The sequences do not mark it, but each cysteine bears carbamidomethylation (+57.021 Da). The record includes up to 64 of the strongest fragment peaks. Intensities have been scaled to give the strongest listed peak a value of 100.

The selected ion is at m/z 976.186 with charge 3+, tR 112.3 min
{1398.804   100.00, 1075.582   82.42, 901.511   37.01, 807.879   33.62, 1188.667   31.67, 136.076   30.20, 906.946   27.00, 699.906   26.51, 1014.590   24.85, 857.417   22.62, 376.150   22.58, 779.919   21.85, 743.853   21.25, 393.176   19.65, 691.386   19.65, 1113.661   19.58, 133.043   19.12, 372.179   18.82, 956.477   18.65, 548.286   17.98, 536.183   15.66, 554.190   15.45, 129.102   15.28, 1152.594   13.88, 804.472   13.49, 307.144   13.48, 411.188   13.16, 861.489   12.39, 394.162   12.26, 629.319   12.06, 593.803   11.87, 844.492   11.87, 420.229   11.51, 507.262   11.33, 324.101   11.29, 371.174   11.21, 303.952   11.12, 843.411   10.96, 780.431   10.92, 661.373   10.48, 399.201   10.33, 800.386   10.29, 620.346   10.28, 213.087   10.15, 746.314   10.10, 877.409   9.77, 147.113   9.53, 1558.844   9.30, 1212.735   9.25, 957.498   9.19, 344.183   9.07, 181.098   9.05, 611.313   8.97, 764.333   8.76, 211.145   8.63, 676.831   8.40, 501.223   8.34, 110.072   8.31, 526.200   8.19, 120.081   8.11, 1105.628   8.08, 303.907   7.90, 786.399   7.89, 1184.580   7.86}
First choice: TDLEK(+43.01)PSITGHMFDVVVIGGGISGLAAAK 35%
Neutral mass: 2925.536 Da
Labelled peaks:
147.113  y1
844.492  y10
901.511  y11
1014.590  y12
1113.661  y13
1212.735  y14
129.102  y1-H2O
307.144  b5-NH3(2+)
110.072  imm(H)
120.081  imm(F)

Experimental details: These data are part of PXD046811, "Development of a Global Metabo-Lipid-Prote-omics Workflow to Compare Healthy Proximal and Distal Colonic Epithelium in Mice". Species: Mus musculus. Recorded for this sample: genotype: wild type; health: healthy. Protein cleavage by trypsin. The measurements used Q Exactive HF-X as the mass spectrometer and HCD for fragmentation.